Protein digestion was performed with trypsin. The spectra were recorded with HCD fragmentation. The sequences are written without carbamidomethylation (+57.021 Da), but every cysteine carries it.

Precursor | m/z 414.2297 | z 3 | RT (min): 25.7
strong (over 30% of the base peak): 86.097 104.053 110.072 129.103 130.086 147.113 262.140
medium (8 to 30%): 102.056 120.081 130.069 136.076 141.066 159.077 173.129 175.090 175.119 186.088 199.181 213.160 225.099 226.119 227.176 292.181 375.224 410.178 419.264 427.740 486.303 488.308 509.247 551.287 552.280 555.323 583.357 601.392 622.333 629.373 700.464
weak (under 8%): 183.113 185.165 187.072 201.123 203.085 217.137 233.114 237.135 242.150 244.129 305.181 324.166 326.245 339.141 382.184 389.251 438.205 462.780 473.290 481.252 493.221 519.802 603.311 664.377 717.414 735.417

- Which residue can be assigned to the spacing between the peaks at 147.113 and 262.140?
  Between the peaks lies a gap of 115.027, matching aspartate (D), for which the residue mass is 115.027.

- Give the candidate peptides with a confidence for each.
  MANSHVILIDK
Confidence: 99%

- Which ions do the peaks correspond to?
  m/z 86.097: imm(L/I)
m/z 104.053: imm(M)
m/z 110.072: imm(H)
m/z 129.103: y(1)-H2O
m/z 130.086: y(1)-NH3
m/z 147.113: y(1)
m/z 175.090: a(2)
m/z 185.165: VI-CO internal
m/z 186.088: AN internal
m/z 199.181: IL-CO internal
m/z 203.085: b(2)
m/z 213.160: VI internal
m/z 225.099: SH internal
m/z 227.176: IL internal
m/z 237.135: HV internal
m/z 244.129: y(2)-H2O
m/z 262.140: y(2)
m/z 324.166: SHV internal
m/z 326.245: VIL internal
m/z 339.141: NSH internal
m/z 375.224: y(3)
m/z 410.178: ANSH internal
m/z 419.264: y(7)^2
m/z 462.780: y(8)^2
m/z 488.308: y(4)
m/z 519.802: y(9)^2
m/z 555.323: y(10)^2
m/z 601.392: y(5)
m/z 700.464: y(6)

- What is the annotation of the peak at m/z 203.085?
  At m/z 203.085: b(2), corresponding to the first 2 residues (MA), charge 1+.

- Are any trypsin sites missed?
  Missed cleavages: none.